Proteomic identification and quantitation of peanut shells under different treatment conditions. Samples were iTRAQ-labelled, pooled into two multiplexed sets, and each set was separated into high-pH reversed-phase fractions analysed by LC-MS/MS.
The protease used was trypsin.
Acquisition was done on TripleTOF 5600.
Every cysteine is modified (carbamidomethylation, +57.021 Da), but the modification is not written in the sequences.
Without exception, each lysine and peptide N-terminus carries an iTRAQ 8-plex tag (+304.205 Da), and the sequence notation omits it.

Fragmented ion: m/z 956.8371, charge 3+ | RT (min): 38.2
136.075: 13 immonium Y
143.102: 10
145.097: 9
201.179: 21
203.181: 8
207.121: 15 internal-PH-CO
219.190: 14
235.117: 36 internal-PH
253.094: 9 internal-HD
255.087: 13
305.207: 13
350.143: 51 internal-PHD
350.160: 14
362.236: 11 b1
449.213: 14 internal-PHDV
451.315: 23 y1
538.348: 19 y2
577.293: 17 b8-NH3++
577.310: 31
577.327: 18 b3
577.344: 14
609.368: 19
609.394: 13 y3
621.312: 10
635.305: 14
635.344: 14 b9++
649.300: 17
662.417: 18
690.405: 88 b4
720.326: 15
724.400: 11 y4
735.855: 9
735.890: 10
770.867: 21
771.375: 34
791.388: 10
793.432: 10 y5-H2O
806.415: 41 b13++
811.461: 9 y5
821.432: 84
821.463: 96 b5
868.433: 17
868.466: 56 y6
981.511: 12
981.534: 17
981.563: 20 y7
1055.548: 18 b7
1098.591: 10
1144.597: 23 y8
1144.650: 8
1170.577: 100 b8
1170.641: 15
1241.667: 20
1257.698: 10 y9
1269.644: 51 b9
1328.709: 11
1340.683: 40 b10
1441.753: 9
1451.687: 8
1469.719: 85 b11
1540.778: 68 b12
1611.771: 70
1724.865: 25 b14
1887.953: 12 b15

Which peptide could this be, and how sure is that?
GTNLMPHDVAEAALYLGSDASK 99%

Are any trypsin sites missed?
It has none.

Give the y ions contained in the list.
y1, y2, y3, y4, y5, y6, y7, y8 and y9.

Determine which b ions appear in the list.
b1, b3, b4, b5, b7, b8, b9, b10, b11, b12, b13, b14 and b15.

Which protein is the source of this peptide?
Secoisolariciresinol dehydrogenase (Ahy_A08g040601, A0A445BZQ3), residues 223 to 244; it is shared, with other genes numbering 1.